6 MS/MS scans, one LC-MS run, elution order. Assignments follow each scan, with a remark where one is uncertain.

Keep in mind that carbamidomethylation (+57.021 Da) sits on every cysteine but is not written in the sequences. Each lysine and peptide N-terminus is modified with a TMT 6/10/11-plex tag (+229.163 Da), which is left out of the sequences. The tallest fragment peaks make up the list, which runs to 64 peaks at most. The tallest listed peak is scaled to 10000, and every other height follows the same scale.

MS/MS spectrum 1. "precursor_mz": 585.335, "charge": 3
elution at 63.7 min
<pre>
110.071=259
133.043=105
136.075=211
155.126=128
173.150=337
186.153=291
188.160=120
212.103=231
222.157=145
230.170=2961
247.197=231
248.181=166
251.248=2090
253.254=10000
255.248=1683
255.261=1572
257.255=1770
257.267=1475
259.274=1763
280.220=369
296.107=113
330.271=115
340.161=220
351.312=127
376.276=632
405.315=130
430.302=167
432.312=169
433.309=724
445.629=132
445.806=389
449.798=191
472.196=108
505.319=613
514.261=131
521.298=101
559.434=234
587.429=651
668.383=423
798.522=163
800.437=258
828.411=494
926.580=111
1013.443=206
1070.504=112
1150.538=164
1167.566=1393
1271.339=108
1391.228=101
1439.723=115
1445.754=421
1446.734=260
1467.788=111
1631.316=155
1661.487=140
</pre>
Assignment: KPNQCYEK
Confidence: fairly confident, 90%
Measured neutral mass: 1752.983 Da
Marked peaks:
133.04,imm C(cam)
136.08,imm Y
230.17,tag ion
376.28,y1
505.32,y2
559.43,a1
587.43,b1
668.38,y3
798.52,b3
828.41,y4
926.58,b4
1070.50,y6
1150.54,y7-NH3
1167.57,y7

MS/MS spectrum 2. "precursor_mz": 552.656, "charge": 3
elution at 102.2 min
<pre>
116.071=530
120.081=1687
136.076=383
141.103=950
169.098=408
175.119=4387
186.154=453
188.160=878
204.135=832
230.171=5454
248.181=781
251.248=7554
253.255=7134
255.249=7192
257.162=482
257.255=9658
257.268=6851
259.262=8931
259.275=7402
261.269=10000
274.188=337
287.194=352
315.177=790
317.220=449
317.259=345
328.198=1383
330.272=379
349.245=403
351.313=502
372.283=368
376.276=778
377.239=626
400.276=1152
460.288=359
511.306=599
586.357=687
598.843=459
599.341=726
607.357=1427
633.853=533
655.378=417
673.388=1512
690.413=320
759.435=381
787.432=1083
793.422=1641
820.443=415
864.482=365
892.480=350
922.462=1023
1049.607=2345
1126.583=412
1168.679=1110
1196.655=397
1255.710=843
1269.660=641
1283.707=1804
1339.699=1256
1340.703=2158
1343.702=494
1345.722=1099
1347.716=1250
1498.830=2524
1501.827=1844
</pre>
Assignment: FKEGEFSVVR
Confidence: fairly confident, 90%
Measured neutral mass: 1654.946 Da
Marked peaks:
120.08,imm F
175.12,y1
230.17,tag ion
257.16,y2-NH3
274.19,y2
349.25,a1
377.24,b1
460.29,y4
598.84,b6^2+
607.36,y5
793.42,y7
922.46,y8
1049.61,b5
1255.71,a7
1283.71,b7

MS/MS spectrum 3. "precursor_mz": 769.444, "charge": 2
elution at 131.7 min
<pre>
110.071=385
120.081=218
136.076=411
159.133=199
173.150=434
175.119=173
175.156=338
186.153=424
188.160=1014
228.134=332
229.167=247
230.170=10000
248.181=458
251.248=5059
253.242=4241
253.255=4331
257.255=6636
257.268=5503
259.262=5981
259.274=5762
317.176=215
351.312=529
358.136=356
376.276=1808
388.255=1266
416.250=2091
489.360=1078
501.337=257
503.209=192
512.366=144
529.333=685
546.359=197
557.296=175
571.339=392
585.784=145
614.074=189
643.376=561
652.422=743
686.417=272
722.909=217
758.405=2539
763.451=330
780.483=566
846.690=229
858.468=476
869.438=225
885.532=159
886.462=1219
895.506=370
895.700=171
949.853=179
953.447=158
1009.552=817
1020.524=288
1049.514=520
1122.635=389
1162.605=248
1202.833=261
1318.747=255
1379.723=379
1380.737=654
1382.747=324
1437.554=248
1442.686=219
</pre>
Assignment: WLNDQYLK
Confidence: confident, 99%
Measured neutral mass: 1536.873 Da
Marked peaks:
136.08,imm Y
230.17,tag ion
358.14,NDQ internal
376.28,y1
388.26,a1
416.25,b1
489.36,y2
501.34,a2
529.33,b2
643.38,b3
652.42,y3
758.41,b4
763.45,y4-NH3
780.48,y4
858.47,a5
869.44,b5-NH3
886.46,b5
895.51,y5
1009.55,y6
1122.64,y7
1162.61,b7

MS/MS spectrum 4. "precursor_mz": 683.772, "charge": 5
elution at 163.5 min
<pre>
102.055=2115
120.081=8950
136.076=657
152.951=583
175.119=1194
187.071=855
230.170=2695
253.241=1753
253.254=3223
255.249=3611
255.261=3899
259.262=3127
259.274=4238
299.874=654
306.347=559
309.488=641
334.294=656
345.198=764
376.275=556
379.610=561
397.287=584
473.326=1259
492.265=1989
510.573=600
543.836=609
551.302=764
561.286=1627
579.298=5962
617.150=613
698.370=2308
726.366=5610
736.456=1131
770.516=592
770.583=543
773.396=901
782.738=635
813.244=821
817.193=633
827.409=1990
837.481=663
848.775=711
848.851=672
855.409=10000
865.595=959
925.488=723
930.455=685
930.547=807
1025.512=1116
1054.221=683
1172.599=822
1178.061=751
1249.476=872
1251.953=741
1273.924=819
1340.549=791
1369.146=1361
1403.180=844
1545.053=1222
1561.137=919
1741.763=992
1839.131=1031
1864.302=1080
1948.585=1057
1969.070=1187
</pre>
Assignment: DFSFELGEFGLNDVKGDKPIICAR
Confidence: fairly confident, 90%
Measured neutral mass: 3413.824 Da
Marked peaks:
102.06,imm E
120.08,imm F
175.12,y1
230.17,tag ion
345.20,b1
492.27,b2
543.84,y7^2+
551.30,a3
561.29,b3-H2O
579.30,b3
698.37,a4
726.37,b4
827.41,a5
855.41,b5
1025.51,b7

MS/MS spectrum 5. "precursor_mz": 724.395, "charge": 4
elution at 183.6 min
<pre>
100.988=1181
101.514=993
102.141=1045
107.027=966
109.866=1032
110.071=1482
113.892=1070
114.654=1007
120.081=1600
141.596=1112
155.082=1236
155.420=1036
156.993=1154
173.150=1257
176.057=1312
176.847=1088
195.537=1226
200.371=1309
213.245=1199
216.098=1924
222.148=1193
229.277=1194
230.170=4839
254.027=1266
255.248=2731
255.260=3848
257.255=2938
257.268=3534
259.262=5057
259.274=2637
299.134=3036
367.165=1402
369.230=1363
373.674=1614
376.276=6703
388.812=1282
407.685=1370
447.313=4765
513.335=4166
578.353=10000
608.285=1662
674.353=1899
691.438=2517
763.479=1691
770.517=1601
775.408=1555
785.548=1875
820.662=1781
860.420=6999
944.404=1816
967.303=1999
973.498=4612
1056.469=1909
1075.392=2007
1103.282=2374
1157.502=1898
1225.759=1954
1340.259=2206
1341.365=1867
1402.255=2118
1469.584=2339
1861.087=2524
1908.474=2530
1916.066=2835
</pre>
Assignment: DVTEEGLSQTFATNTIGPLIMAK
Confidence: fairly confident, 90%
Measured neutral mass: 2893.551 Da
Marked peaks:
120.08,imm F
230.17,tag ion
376.28,y1
447.31,y2
578.35,y3
674.35,b4
691.44,y4
860.42,b6
973.50,b7

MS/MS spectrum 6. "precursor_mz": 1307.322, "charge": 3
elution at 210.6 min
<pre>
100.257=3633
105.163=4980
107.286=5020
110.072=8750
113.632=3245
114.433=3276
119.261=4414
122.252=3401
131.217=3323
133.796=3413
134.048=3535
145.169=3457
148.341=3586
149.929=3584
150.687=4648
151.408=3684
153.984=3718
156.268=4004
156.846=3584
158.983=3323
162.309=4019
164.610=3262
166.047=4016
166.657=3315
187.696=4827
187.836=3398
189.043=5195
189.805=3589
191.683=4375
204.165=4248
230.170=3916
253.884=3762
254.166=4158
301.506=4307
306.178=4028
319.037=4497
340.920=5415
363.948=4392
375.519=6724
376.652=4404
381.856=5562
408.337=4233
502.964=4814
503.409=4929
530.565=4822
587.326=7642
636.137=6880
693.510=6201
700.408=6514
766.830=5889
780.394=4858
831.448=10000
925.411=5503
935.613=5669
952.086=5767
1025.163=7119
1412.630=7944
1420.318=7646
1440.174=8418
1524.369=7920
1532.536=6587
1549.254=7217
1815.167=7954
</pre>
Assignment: LEDLMWAALTDSHTGLPM[Oxidation]AITAENLAEQYNISR
Confidence: tentative, 60%
Measured neutral mass: 3918.944 Da
Marked peaks:
110.07,imm H
230.17,tag ion
587.33,b3
700.41,b4
780.39,y6
831.45,b5

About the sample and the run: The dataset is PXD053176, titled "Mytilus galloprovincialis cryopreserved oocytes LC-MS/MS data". organism=Mytilus galloprovincialis. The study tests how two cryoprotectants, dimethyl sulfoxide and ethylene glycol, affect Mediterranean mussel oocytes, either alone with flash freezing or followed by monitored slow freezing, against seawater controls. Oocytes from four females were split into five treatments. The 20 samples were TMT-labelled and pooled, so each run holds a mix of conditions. The sample: material: oocytes; multiplexed conditions: seawater control, DMSO 1.5 M, ethylene glycol 1.5 M, each cryoprotectant with flash freezing or monitored slow freezing; fraction: 6. Protease: trypsin. Spectra were acquired on LTQ Orbitrap Elite.